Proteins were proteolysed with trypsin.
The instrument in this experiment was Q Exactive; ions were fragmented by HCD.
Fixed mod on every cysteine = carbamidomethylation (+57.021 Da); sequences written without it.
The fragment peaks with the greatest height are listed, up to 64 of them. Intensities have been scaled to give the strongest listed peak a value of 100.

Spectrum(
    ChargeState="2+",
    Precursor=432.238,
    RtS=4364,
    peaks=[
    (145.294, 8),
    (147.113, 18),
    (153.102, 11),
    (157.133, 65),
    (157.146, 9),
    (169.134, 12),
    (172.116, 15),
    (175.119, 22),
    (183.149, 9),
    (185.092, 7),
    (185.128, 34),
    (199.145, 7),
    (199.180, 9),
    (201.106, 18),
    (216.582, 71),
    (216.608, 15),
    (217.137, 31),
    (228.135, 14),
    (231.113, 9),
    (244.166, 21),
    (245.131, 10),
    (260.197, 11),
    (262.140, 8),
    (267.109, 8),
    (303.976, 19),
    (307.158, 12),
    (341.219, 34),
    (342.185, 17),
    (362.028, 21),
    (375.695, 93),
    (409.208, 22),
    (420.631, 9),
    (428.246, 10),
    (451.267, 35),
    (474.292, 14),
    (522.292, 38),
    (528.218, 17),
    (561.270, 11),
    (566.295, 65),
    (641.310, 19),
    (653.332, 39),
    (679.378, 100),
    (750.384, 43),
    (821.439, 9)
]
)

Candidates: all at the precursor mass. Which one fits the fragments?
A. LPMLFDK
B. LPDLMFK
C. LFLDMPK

Answer: A (LPMLFDK). Counting the matched b and y ions gives 8 for A, 4 for B and 4 for C.

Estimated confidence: 0.99
Identified fragments: y1 = 147.113; a2 = 183.149; y2 = 262.140; b3 = 342.185; y6^2 = 375.695; y3 = 409.208; y4 = 522.292; y5 = 653.332; y6 = 750.384